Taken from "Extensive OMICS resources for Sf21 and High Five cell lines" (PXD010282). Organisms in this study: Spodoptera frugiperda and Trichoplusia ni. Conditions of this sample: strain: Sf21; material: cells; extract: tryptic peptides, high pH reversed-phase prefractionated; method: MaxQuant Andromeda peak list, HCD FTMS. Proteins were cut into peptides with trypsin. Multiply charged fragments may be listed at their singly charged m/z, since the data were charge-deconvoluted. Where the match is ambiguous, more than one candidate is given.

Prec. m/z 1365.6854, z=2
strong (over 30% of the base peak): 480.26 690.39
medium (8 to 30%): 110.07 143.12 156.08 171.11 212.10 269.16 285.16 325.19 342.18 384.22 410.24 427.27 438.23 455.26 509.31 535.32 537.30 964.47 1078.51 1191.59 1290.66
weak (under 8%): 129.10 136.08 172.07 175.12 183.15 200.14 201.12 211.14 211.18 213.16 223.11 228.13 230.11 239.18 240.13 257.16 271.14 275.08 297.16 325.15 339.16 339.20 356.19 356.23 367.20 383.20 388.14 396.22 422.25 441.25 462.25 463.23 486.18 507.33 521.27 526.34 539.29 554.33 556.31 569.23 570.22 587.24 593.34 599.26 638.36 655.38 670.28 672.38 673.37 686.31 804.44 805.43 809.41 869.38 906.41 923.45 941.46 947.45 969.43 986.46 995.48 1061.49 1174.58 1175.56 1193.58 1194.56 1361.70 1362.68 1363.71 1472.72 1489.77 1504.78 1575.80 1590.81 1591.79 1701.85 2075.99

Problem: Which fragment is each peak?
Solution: y_1 (156.08), y_2 (269.16), y_3 (383.20), y_4 (480.26), y_5 (593.34), y_6 (690.39), y_7 (804.44), y_8 (964.47), y_9 (1078.51), y_10 (1191.59), y_11 (1290.66), y_12 (1361.70), y_14 (1590.81), y_19 (2075.99), b_2 (171.11), b_3 (228.13), b_4 (342.18), b_5 (455.26), b_6 (554.33), b_7 (655.38), b_10 (941.46), y_4-H2O (462.25), y_4-NH3 (463.23), y_6-NH3 (673.37), y_8-NH3 (947.45), y_9-NH3 (1061.49), y_10-NH3 (1174.58), y_13-NH3 (1472.72), b_4-NH3 (325.15), b_5-NH3 (438.23), b_6-NH3 (537.30), b_7-NH3 (638.36), b_11-NH3 (995.48), a_2 (143.12), a_3 (200.14), a_5 (427.27), a_6 (526.34), internal-GN (172.07), internal-PL-CO (183.15), internal-VT (201.12), internal-PL (211.14), internal-NP (212.10), internal-IV (213.16), internal-QT (230.11), internal-VGN (271.14), internal-NC(+57.02) (275.08), internal-GNI (285.16), internal-NPL (325.19), internal-VGNI (384.22), internal-TGND (388.14), internal-PLPNL (535.32), imm H (110.07)

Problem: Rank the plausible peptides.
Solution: AVGNIVTGNDAQTQAVLNC(+57.02)NPLPNLH (confidence 0.99)

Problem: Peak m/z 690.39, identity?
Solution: The identity of the m/z 690.39 peak is y_6: the last 6 residues (PLPNLH), charge 1+.

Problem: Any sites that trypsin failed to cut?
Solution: Zero.